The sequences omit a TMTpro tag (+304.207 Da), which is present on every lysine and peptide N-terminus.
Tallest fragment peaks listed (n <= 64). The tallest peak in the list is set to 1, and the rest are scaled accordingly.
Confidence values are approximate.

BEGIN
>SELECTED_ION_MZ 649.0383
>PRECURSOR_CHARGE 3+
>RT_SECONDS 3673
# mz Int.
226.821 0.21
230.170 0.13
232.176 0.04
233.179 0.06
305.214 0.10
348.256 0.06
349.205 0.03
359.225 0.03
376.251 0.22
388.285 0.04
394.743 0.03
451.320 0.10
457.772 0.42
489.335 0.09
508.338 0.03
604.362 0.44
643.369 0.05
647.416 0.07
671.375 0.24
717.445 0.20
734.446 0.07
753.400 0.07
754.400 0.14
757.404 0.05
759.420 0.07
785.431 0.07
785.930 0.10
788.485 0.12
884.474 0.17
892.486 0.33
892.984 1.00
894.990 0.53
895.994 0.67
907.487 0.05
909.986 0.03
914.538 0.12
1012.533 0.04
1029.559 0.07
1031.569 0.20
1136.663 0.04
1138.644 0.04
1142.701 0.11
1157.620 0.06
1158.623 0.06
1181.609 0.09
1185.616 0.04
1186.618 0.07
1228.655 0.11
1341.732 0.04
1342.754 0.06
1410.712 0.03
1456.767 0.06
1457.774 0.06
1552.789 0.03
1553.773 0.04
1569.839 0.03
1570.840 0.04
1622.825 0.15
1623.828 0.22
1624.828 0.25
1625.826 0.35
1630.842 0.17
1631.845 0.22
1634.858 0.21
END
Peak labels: 914.538 [y5+]; 457.772 [y5++]; 1029.559 [y6+ +D]; 1157.620 [y7+ +Q]; 1228.655 [y8+ +A]; 1341.732 [y9+ +L]; 671.375 [y9++]; 1456.767 [y10+ +D]; 785.431 [y11++ +L]; 376.251 [b1+ +A]; 489.335 [b2+ +L]; 604.362 [b3+ +D]; 717.445 [b4+ +L]; 788.485 [b5+ +A]; 1031.569 [b7+ +QD]; 647.416 [y3-NH3+]; 734.446 [y4-NH3+]; 1012.533 [y6-NH3+]; 348.256 [a1+]; 305.214 [cleaved tag]; 785.930 [y11++ isotope]; 1158.623 [y7+ isotope]; 1457.774 [y10+ isotope]
What it could be:
1. ALDLAQDYSGKR 99%
Theoretical neutral mass: 1944.0926 Da | Precursor mass error: +0.3 ppm | Cleavages seen: 7 of 11 | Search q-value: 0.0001 | From protein: Probable acyl-CoA dehydrogenase (Bd2924, Q6MJ59) | Protein positions: 313-324 | Residues the ladder does not order: Y8-R12

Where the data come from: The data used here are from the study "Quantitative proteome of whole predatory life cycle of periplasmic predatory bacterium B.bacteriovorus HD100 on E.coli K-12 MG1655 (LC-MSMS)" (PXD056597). The analysed material came from Bdellovibrio bacteriovorus HD100. Sample details: strain: HD100 and K-12 MG1655; material: cell pellet; genotype: wild type; medium: Ca/HEPES buffer. The proteins were cleaved with trypsin. Recorded on Orbitrap Fusion Lumos.